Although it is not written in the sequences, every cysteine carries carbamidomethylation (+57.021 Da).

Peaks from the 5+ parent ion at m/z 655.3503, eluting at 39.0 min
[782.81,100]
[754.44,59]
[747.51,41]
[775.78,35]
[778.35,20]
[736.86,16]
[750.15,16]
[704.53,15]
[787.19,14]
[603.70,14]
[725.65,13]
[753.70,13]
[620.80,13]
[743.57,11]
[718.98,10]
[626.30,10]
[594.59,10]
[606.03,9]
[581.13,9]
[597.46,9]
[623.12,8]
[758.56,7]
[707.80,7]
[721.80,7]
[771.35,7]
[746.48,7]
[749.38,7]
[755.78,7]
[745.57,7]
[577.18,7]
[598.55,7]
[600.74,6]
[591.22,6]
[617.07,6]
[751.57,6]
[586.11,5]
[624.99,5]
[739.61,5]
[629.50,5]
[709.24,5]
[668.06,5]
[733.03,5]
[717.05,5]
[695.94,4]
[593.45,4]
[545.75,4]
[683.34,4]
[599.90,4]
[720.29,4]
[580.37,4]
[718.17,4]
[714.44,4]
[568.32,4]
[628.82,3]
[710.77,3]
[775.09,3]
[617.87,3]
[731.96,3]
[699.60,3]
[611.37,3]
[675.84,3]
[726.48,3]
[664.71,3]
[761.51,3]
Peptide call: DREIFYEREKQRKEVQERKHEQAIK (fairly high)
Modified residues: none
Chemical formula: C141H230N46O44
Mass error: -0.7 ppm
Share of listed intensity explained: 0%
Species: Schizosaccharomyces pombe
Observed mass: 3271.715 Da
Residues whose order the peaks leave open: D1-K25
Labelled peaks: no ion series assigned

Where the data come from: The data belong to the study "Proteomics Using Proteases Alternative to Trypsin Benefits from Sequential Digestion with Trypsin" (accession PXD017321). Origin (species): Schizosaccharomyces pombe OY26. Sample conditions: strain: oy26; material: whole cell lysate; extract: in-gel digest with AspN. The protease used was Asp-N. Spectra were acquired by CID fragmentation; the instrument was LTQ Orbitrap Elite. Fragment tolerance: 0.5 m/z.